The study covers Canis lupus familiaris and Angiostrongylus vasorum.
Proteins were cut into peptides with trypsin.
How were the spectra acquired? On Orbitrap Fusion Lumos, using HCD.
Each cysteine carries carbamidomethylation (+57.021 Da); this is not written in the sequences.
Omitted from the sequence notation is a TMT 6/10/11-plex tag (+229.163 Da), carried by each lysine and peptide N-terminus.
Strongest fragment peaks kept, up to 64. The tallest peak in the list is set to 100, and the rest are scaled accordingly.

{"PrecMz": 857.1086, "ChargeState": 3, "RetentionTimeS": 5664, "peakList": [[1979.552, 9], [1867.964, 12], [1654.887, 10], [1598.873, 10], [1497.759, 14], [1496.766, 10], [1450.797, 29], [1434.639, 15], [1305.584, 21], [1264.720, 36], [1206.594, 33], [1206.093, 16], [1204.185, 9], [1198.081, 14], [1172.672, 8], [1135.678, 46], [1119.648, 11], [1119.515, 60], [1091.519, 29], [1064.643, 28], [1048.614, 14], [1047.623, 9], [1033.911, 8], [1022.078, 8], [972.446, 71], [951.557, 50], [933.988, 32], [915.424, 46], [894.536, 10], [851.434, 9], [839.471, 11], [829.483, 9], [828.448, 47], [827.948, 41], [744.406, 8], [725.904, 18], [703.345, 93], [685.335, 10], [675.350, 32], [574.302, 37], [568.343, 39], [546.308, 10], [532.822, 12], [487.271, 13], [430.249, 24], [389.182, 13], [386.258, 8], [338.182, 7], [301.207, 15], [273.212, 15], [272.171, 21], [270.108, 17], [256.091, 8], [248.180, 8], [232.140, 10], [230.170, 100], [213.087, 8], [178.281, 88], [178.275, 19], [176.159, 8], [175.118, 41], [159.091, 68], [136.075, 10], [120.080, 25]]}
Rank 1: AEGSEPDGFWEALGGKAAYR
Match probability: 99%
Could also be: none
Elemental formula: C110[13C]8H175N27[15N]2O35
Calculated monoisotopic mass: 2568.3014 Da
Precursor error: +1.0 ppm
Intensity explained: 75%
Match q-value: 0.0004
Observed mass: 2568.304 Da
Cleavage: one end was not made by the enzyme
Residues the ladder does not order: P6-D7, G15-A18
Annotation: 120.080 -> immonium F | 136.075 -> immonium Y | 159.091 -> immonium W | 175.118 -> y1 | 213.087 -> internal PD | 230.170 -> cleaved tag | 270.108 -> internal PDG | 273.212 -> a1 | 301.207 -> b1 | 338.182 -> y2 | 430.249 -> b2 | 487.271 -> b3 | 532.822 -> y8(2+) | 546.308 -> a4 | 568.343 -> y9(2+) | 574.302 -> b4 | 675.350 -> a5 | 685.335 -> b5-H2O | 703.345 -> b5 | 725.904 -> y11(2+) | 827.948 -> y13(2+) | 828.448 -> y13(2+) 13C | 851.434 -> precursor-NH3(3+) | 894.536 -> y6 | 915.424 -> b7 | 933.988 -> y15(2+) | 951.557 -> y7 | 972.446 -> b8 | 1047.623 -> y8-NH3 | 1064.643 -> y8 | 1091.519 -> a9 | 1119.515 -> b9 | 1135.678 -> y9 | 1264.720 -> y10 | 1305.584 -> b10 | 1434.639 -> b11 | 1450.797 -> y11 | 1654.887 -> y13